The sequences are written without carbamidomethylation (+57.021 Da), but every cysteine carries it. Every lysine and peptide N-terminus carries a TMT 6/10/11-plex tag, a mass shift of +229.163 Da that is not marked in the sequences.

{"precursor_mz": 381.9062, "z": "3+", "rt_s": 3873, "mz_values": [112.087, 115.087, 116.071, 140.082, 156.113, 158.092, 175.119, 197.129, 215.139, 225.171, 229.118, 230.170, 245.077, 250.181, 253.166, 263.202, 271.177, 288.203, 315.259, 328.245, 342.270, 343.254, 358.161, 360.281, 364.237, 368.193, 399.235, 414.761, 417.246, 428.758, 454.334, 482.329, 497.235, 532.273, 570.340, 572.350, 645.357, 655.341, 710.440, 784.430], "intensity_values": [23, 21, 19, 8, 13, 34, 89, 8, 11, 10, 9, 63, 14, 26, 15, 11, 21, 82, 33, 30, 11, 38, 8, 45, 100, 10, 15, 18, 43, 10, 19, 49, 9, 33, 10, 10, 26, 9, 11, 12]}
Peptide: IRLDELR
Confidence: 99%
Next best: n/a
Modified residues: only the fixed ones
Chemical formula: C47[13C]4H91N14[15N]O14
Calculated monoisotopic mass: 1142.6974 Da
Explained intensity: 72%
Cleavages seen: 6 of 6
Taxon: Mus musculus
Neutral mass: 1142.697 Da
Annotation: 112.087 = Imm-R-NH3, 158.092 = y1-NH3, 175.119 = y1, 229.118 = int(LD), 230.170 = intact tag, 245.077 = int(DE), 250.181 = b2++, 271.177 = y2-NH3, 288.203 = y2, 315.259 = a1, 343.254 = b1, 358.161 = int(LDE), 364.237 = b4++, 399.235 = y3-H2O, 417.246 = y3, 428.758 = b5++, 482.329 = b2-NH3, 532.273 = y4, 645.357 = y5, 710.440 = b4-NH3, 784.430 = y6-NH3

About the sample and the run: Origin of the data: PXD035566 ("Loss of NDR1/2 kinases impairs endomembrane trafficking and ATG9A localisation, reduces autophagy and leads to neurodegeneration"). The sample was prepared from Mus musculus. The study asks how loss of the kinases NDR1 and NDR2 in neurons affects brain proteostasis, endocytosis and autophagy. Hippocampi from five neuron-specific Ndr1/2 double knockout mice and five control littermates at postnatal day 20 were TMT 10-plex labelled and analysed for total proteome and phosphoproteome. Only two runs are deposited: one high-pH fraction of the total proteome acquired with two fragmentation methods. Sample details: strain: C57BL/6J background; material: hippocampus; time: postnatal day 20; extract: total proteome (phospho-enrichment flow-through), high-pH reversed-phase fraction; tmt mix: 5 control and 5 Ndr1/2 double knockout hippocampi; fraction: high-pH fraction 4. Enzyme used for proteolysis: trypsin. Spectra were recorded on Orbitrap Eclipse using HCD fragmentation.